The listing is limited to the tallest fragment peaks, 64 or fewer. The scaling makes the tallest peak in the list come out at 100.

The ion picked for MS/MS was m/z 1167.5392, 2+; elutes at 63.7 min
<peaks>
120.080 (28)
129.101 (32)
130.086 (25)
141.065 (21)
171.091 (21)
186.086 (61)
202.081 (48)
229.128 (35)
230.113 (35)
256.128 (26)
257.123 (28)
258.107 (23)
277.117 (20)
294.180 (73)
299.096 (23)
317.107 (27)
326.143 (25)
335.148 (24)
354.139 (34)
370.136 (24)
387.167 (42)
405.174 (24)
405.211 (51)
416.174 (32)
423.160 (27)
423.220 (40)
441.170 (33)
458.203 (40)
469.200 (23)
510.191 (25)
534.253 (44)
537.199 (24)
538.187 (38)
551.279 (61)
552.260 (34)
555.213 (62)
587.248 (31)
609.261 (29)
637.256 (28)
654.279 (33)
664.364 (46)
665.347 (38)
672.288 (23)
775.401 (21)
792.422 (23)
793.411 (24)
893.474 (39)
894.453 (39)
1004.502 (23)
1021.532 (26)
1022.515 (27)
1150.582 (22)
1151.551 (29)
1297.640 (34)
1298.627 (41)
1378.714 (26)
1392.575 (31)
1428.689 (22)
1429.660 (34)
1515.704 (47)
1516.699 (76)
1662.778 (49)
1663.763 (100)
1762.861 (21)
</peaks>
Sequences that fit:
  AGGANSN(+0.98)VFSMFEQTQIQEFK | 60%
  AGGAN(+0.98)SNVFSMFEQTQIQEFK | 25%
  AGGANSNVFSMFEQ(+0.98)TQIQEFK | 10%
The site of the modification is ambiguous.
Protein match: Myosin regulatory light chain 2, ventricular/cardiac muscle isoform (MYL2, P10916)
Position in protein: 10-30
Organism: Homo sapiens
Observed mass: 2333.064 Da
Peak labels, assuming the first:
120.080,imm F
129.101,y1-H2O
130.086,y1-NH3
186.086,b3
202.081,int(NS)
229.128,a4
230.113,int(QT)
257.123,b4
258.107,int(EQ)
277.117,int(FE)
294.180,y2
299.096,int(NSN(+0.98)-H2O)
317.107,int(NSN(+0.98))
354.139,b5-NH3
387.167,int(FEQ-H2O)
405.174,int(FEQ)
405.211,y3-H2O
416.174,int(NSN(+0.98)V)
423.220,y3
441.170,b6-NH3
458.203,b6
534.253,y4-NH3
551.279,y4
555.213,b7-H2O
654.279,b8-H2O
664.364,y5
672.288,b8
775.401,y6-NH3
792.422,y6
893.474,y7
1004.502,y8-NH3
1021.532,y8
1150.582,y9
1297.640,y10
1428.689,y11
1515.704,y12
1516.699,y12 M+1
1662.778,y13

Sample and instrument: Sample species: Homo sapiens. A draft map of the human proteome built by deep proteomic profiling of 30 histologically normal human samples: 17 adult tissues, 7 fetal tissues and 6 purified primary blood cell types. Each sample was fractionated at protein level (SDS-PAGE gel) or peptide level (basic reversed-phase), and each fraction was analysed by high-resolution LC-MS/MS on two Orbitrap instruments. Sample conditions: clinical group: histologically normal; time: fetal; material: heart; extract: basic reversed-phase peptide fractionation; method: basic reversed-phase fractionation, LTQ Orbitrap Elite; fraction: 12. Proteins were digested with trypsin. Peptides were fragmented with HCD.